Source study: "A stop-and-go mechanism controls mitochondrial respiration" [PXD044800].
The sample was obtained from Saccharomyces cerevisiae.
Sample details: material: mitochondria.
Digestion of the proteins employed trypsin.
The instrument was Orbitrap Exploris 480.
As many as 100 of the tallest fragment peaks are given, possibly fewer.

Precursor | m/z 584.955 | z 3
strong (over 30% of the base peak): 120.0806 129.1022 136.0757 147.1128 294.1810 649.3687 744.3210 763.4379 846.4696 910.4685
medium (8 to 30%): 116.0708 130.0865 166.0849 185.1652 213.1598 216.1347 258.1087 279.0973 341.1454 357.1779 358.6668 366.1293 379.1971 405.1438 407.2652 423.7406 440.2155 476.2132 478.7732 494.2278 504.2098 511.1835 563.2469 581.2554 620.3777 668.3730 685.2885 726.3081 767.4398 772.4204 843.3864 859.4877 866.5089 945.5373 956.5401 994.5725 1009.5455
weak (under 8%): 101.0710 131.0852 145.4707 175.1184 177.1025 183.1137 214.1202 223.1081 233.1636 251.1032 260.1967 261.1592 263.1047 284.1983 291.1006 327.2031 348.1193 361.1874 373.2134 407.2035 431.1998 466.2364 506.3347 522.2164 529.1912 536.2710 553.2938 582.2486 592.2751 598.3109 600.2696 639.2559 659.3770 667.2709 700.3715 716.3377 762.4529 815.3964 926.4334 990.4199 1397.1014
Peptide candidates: {"SKYDSYVM[Oxidation]E[Methyl]NVLFK": "90%"}
Elemental formula: C80H121N17O25S
Matched intensity: 70%
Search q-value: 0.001
Taxon: Saccharomyces cerevisiae
Order taken from the database: S1-K2
Peak assignments:
  147.1128 y1
  294.1810 y2
  407.2652 y3
  506.3347 y4
  620.3777 y5
  763.4379 y6
  910.4685 y7
  1009.5455 y8
  216.1347 b2
  379.1971 b3
  494.2278 b4
  581.2554 b5
  744.3210 b6
  843.3864 b7
  990.4199 b8
  129.1022 y1-H2O
  130.0865 y1-NH3
  373.2134 y6-H2O²⁺
  846.4696 y7-CH4SO
  945.5373 y8-CH4SO
  361.1874 b3-H2O
  476.2132 b4-H2O
  563.2469 b5-H2O
  726.3081 b6-H2O
  815.3964 a7
  185.1652 internal VL-CO
  213.1598 internal VL
  214.1202 internal NV
  223.1081 internal SY-CO
  233.1636 internal LF-CO
  251.1032 internal SY
  258.1087 internal E[Methyl]N
  261.1592 internal LF
  263.1047 internal M[Oxidation]E[Methyl]-CO
  279.0973 internal YD
  291.1006 internal M[Oxidation]E[Methyl]
  327.2031 internal NVL
  348.1193 internal YDS-H2O
  357.1779 internal E[Methyl]NV
  366.1293 internal YDS
  405.1438 internal M[Oxidation]E[Methyl]N
  504.2098 internal VM[Oxidation]E[Methyl]N
  529.1912 internal YDSY
  120.0806 imm. F
  136.0757 imm. Y